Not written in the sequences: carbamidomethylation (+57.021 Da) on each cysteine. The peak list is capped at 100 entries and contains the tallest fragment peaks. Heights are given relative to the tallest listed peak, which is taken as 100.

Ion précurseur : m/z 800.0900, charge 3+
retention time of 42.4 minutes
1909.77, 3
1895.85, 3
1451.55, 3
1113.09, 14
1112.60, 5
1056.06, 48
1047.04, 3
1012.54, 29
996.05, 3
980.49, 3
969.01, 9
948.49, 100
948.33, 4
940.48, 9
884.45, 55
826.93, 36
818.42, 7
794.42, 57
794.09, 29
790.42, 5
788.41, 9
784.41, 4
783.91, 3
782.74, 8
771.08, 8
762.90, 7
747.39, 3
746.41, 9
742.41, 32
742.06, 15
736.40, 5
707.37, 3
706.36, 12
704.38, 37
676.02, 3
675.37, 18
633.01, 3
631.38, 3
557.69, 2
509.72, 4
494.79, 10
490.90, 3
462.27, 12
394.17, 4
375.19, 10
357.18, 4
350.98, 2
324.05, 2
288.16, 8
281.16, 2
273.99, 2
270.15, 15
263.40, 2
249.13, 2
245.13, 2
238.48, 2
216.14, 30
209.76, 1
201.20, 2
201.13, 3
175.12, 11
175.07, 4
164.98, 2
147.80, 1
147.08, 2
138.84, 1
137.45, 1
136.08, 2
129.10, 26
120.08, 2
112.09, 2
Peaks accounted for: 175.12 = y1 +R, 462.27 = y4 +SLS, 494.79 = y8(2+), 706.36 = y11(2+) +MYE, 762.90 = y12(2+) +I, 826.93 = y13(2+) +Q, 884.45 = y14(2+) +D, 948.49 = y15(2+) +K, 1012.54 = y16(2+) +K, 1056.06 = y17(2+) +S, 704.38 = y17(3+), 1112.60 = y18(2+) +I, 771.08 = y19(3+) +S, 175.07 = b2 +SS, 288.16 = b3 +I, 375.19 = b4 +S, 631.38 = b6 +KK, 746.41 = b7 +D, 783.91 = b13(2+), 969.01 = b16(2+) +LQE, 245.13 = y2-17, 818.42 = y13-17(2+), 1047.04 = y17-18(2+), 270.15 = b3-18, 357.18 = b4-18, 147.08 = a2, 794.09 = precursor-18(3+), 794.42 = precursor-17(3+), 201.13 = SI internal, 216.14 = SK internal, 112.09 = imm. R-17, 136.08 = imm. Y, 784.41 = b13(2+) 13C
First choice: SSISKKDQIMYERLQESLSR
Confidence: very strong, 99%
Modifications: none | Formula: C101H172N30O35S | Theoretical neutral mass: 2397.2322 Da | Precursor error: +6.7 ppm | Bond coverage: 13 of 19 | Protein: Nuclear valosin-containing protein-like (NVL, O15381) | Protein positions: 837-856 | Organism: Homo sapiens | Precursor neutral mass: 2397.248 Da | Order not fixed by the main ion series: M10-E12, L14-E16, S17-S19

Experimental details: The biological source of the sample is Homo sapiens. Proteins were proteolysed with trypsin. The method of fragmentation was HCD.